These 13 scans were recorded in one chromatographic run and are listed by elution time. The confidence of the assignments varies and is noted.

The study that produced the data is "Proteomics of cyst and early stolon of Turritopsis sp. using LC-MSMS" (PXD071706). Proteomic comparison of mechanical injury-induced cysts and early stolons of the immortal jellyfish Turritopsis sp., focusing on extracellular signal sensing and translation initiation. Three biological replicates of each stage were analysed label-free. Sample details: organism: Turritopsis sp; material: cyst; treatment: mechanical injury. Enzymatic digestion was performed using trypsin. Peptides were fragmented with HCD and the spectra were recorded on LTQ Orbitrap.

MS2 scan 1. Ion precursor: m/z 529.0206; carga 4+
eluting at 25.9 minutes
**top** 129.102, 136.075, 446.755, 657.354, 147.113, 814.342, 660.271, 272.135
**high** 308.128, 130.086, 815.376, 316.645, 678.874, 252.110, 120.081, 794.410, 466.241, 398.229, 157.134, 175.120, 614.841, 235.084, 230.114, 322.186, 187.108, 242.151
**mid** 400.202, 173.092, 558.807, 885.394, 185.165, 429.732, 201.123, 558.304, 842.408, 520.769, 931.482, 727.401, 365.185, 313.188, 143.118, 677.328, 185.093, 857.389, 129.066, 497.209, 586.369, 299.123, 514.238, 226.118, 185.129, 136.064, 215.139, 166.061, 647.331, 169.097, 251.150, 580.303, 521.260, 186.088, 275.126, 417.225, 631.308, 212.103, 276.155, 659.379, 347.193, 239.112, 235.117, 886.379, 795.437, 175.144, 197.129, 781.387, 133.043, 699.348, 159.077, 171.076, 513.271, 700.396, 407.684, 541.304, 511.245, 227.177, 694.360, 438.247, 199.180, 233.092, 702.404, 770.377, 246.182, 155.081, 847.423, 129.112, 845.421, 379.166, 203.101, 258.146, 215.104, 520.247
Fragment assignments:
147.11: y(1)
276.16: y(2)
347.19: y(3)
657.35: y(6)
794.41: y(7)
931.48: y(8)
466.24: y(8)++
558.30: y(10)++
614.84: y(11)++
678.87: y(13)++
727.40: y(14)++
272.14: b(2)
497.21: b(4)
660.27: b(5)
379.17: b(6)++
814.34: b(7)
407.68: b(7)++
885.39: b(8)
129.10: y(1)-H2O
130.09: y(1)-NH3
258.15: y(2)-H2O
129.11: a(1)
857.39: a(8)
226.12: internal-PGA
242.15: internal-GAI
313.19: internal-GAIA
322.19: internal-AIH
136.08: immonium Y
558.81: y(10)++ iso1
Best match: RDQN(-nh3)YPGAIAIHHPNVAEK (confidence 50%); or RDQ(-nh3)NYPGAIAIHHPNVAEK (confidence 20%)

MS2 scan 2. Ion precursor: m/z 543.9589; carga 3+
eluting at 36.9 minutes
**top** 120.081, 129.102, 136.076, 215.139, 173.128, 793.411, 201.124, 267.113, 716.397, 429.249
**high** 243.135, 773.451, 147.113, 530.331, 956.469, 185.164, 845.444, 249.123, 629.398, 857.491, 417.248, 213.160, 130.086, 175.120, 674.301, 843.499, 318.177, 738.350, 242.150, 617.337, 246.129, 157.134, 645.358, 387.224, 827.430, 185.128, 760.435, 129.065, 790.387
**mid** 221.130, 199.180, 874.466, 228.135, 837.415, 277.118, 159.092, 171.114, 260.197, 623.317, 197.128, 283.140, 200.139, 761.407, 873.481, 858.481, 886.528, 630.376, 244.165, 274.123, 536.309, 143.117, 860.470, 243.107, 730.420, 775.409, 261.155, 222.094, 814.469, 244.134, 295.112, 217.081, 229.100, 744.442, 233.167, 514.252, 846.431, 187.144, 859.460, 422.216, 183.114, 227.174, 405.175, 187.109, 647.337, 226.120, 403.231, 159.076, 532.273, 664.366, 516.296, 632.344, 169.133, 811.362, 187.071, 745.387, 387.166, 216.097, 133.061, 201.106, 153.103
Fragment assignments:
147.11: y(1)
261.16: y(2)
318.18: y(3)
417.25: y(4)
530.33: y(5)
629.40: y(6)
760.44: y(7)
857.49: y(8)
429.25: y(8)++
674.30: b(6)
129.10: y(1)-H2O
130.09: y(1)-NH3
Best match: VKDTN(deam)DVPMVLVGNK (confidence 75%); or VKDSEDVPMVLVGNK (confidence 10%)

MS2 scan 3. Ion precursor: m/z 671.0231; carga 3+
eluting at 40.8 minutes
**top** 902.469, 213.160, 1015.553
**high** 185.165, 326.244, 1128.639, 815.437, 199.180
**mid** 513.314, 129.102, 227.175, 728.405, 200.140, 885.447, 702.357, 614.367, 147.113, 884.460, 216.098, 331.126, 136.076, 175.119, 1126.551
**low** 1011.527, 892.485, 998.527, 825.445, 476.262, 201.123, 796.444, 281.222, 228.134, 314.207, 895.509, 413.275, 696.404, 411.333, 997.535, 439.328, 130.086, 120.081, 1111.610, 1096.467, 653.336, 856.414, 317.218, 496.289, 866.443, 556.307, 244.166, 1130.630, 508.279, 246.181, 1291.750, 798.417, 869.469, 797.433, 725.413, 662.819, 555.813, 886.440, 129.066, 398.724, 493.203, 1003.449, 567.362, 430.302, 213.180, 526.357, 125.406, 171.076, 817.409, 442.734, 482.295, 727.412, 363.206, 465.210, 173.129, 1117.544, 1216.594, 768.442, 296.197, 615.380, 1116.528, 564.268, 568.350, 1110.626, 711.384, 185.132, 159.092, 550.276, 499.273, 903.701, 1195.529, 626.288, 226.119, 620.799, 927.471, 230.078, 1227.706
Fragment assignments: nothing assigned
Best match: no peptide assigned

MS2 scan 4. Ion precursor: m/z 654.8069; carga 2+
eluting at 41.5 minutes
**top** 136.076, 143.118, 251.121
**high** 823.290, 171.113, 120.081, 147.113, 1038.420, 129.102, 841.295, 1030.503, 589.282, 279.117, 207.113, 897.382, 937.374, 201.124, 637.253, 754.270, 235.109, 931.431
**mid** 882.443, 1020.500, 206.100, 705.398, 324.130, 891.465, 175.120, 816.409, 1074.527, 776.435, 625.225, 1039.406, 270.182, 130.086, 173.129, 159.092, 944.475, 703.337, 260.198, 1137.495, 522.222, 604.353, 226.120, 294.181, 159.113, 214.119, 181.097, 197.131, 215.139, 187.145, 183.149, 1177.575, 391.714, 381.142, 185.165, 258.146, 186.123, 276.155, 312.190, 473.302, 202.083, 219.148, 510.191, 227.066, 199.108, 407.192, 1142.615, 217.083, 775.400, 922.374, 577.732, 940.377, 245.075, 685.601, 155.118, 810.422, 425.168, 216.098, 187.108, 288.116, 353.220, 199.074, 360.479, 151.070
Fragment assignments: nothing assigned
Best match: unassigned

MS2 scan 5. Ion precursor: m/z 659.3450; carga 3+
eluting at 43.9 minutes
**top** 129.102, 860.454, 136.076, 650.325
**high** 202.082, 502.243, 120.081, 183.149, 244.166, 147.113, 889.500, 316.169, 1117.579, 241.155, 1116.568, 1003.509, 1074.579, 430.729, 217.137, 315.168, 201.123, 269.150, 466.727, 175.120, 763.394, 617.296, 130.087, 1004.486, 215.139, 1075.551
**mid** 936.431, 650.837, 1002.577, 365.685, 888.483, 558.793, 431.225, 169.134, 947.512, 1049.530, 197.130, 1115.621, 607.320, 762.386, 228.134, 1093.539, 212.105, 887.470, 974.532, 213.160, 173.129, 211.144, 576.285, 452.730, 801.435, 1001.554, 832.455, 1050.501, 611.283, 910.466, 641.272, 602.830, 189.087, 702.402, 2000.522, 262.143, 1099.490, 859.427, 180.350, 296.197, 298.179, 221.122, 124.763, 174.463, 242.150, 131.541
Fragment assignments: nothing assigned
Best match: no peptide assigned

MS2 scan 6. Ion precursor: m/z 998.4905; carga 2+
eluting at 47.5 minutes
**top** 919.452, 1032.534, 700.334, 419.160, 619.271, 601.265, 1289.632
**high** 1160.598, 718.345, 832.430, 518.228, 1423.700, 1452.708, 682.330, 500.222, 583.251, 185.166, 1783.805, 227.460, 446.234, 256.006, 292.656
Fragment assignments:
446.23: y(4)
832.43: y(8)
919.45: y(9)
1032.53: y(10)
1160.60: y(11)
1289.63: y(12)
1452.71: y(13)
1783.81: y(16)
718.35: y(13)-NH3++
185.17: a(2)
Best match: LVSDEYEQLSSEGLEAAR (confidence 90%)
Monoisotopic mass: 1994.9433 Da
Error: +11.6 ppm

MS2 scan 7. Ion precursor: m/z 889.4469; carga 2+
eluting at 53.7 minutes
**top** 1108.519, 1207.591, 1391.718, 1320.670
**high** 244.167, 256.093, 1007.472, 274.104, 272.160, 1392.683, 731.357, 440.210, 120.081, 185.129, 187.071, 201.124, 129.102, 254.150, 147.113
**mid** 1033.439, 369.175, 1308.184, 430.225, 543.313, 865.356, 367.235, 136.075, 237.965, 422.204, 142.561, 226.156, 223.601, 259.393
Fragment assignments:
147.11: y(1)
731.36: y(7)
1007.47: y(9)
1108.52: y(10)
1207.59: y(11)
1320.67: y(12)
1391.72: y(13)
187.07: b(2)
274.10: b(3)
129.10: y(1)-H2O
256.09: b(3)-H2O
369.18: b(4)-H2O
440.21: b(5)-H2O
185.13: internal-IA
201.12: internal-SI
254.15: internal-SIA-H2O
272.16: internal-SIA
120.08: immonium F
Best match: GESIALVTEFTDE(-h2o)VASK (confidence 35%); or GESIALVTEFT(-h2o)DEVASK (confidence 25%); or GESIALVTEFTDEVAS(-h2o)K (confidence 15%); or GESIALVTEFTD(-h2o)EVASK (confidence 10%)

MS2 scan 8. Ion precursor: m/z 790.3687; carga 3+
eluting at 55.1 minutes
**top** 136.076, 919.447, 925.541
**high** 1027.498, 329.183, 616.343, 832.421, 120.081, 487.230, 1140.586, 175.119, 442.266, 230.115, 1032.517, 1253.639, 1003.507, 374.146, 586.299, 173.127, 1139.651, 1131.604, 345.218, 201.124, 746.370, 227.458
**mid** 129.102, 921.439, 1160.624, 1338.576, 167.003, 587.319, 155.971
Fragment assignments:
175.12: y(1)
616.34: y(6)
832.42: y(8)
919.45: y(9)
1032.52: y(10)
374.15: b(3)
487.23: b(4)
586.30: b(5)
329.18: internal-QLS
136.08: immonium Y
Best match: C(cam)VNLVSDEYEQLSSEGLEAAR (confidence 90%)
Monoisotopic mass: 2368.0853 Da
Error: -0.4 ppm

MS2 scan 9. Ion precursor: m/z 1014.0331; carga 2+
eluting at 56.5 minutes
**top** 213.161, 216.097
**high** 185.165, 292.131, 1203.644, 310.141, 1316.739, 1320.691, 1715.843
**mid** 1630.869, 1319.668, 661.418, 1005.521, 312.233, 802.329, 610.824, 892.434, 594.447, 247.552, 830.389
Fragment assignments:
310.14: y(2)
1715.84: y(14)
213.16: b(2)
312.23: b(3)
1203.64: b(10)
1316.74: b(11)
292.13: y(2)-H2O
185.17: a(2)
1005.52: prec-NH3++
216.10: internal-SQ
Best match: LVVPITEHWQISQVSQY (confidence 90%)
Monoisotopic mass: 2026.0524 Da
Error: -0.4 ppm

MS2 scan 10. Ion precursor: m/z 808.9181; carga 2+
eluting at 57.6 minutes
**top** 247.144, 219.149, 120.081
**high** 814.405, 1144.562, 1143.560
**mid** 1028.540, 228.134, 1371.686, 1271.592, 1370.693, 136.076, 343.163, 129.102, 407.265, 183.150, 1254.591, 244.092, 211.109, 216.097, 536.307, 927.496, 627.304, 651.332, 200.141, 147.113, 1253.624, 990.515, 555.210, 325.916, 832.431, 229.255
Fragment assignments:
147.11: y(1)
536.31: y(4)
651.33: y(5)
814.41: y(6)
927.50: y(7)
1028.54: y(8)
1143.56: y(9)
1271.59: y(10)
1370.69: y(11)
247.14: b(2)
129.10: y(1)-H2O
1253.62: y(10)-H2O
1254.59: y(10)-NH3
627.30: y(10)-H2O++
219.15: a(2)
200.14: internal-VQ-CO
216.10: internal-QD-CO
228.13: internal-VQ
244.09: internal-QD
343.16: internal-VQD
120.08: immonium F
136.08: immonium Y
1144.56: y(9) iso1
1371.69: y(11) iso1
Best match: VFVQDTIYDE(me)FVK (confidence 55%)

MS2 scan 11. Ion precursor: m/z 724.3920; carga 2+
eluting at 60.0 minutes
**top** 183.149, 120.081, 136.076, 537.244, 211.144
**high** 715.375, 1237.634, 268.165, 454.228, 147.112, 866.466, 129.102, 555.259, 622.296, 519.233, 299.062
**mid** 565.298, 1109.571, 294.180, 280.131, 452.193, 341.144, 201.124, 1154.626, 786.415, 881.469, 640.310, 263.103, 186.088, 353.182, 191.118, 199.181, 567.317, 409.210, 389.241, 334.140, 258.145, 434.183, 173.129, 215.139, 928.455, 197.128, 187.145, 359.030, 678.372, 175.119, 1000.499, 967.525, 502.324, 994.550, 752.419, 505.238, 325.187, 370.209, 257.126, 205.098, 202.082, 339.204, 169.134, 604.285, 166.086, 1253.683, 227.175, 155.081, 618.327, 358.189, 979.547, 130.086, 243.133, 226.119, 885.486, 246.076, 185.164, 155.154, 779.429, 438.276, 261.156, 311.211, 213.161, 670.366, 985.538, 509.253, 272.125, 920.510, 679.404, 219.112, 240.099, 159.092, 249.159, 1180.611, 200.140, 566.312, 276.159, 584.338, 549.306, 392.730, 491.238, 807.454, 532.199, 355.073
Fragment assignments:
147.11: y(1)
276.16: y(2)
389.24: y(3)
502.32: y(4)
752.42: y(6)
881.47: y(7)
994.55: y(8)
1109.57: y(9)
1180.61: y(10)
1237.63: y(11)
211.14: b(2)
268.17: b(3)
339.20: b(4)
454.23: b(5)
567.32: b(6)
129.10: y(1)-H2O
130.09: y(1)-NH3
258.15: y(2)-H2O
549.31: b(6)-H2O
928.46: b(9)-H2O
1154.63: b(11)-H2O
183.15: a(2)
311.21: a(4)
715.38: prec-H2O++
136.08: immonium Y
Best match: (+26)-LAGADIESYLLEK (confidence 75%)

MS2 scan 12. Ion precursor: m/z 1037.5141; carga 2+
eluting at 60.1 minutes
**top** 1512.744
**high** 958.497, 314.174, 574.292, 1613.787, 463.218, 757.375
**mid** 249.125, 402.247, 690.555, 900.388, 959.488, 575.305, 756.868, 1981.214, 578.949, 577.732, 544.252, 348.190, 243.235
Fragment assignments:
402.25: y(3)
574.29: y(5)
958.50: y(9)
1512.74: y(14)
756.87: y(14)++
1613.79: y(15)
314.17: b(3)
249.13: internal-FT
348.19: internal-VFT
463.22: internal-DVFT
757.38: y(14)++ iso1
Best match: VDVFTPEDNVGDVIGDLNR (confidence 90%)
Monoisotopic mass: 2073.0015 Da
Error: +5.9 ppm

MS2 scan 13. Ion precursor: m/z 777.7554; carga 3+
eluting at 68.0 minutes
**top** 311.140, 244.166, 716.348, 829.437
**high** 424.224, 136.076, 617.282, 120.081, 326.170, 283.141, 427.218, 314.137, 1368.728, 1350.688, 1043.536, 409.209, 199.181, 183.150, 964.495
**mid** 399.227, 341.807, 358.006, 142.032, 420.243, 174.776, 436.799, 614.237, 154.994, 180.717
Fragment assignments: nothing assigned
Best match: no confident match